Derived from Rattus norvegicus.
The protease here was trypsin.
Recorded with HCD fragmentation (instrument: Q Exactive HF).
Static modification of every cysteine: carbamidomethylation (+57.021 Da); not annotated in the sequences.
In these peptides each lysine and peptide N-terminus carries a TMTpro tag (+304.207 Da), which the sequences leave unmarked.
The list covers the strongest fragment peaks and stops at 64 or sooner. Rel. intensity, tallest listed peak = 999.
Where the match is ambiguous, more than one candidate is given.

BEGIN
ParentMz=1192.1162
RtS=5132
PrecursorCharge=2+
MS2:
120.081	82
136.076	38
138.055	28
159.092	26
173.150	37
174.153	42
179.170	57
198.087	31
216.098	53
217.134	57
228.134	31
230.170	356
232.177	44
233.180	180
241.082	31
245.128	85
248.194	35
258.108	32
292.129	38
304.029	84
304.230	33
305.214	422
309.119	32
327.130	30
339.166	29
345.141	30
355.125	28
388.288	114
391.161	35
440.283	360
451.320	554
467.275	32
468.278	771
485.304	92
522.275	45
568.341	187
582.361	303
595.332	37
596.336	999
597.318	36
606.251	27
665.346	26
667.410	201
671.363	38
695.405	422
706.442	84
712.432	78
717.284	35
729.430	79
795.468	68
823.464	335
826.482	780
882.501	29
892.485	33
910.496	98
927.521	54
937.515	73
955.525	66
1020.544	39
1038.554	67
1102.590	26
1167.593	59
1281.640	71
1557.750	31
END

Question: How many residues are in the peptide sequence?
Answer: 14 residues in total.

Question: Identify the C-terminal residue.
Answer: Lysine (K).

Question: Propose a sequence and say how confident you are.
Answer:
1. YQVQSQENFEPFMK, 0.99

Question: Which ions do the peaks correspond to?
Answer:
ion	m/z
y1	451.32
y2	582.36
y3	729.43
y4	826.48
y5	955.53
y6	1102.59
b1	468.28
b2	596.34
b3	695.41
b4	823.46
b5	910.50
b6	1038.55
b7	1167.59
b8	1281.64
b10	1557.75
y5-H2O	937.52
b5-H2O	892.49
b6-H2O	1020.54
a1	440.28
a2	568.34
a3	667.41
a4	795.47
a5	882.50
internal QS-H2O	198.09
internal QS	216.10
internal PF-CO	217.13
internal QV	228.13
internal PF	245.13
internal QE	258.11
internal SQE-H2O	327.13
internal SQE	345.14
internal ENF	391.16
immonium F	120.08
immonium Y	136.08
cleaved tag	305.21

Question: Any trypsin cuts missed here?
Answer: Count: 0.

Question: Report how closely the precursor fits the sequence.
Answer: The theoretical value, m/z 1192.1160, yields a relative error of +0.1 ppm.

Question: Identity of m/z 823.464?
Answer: m/z 823.464: b4, the first 4 residues (YQVQ), charge 1+.

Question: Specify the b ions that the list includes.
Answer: b1, b2, b3, b4, b5, b6, b7, b8 and b10.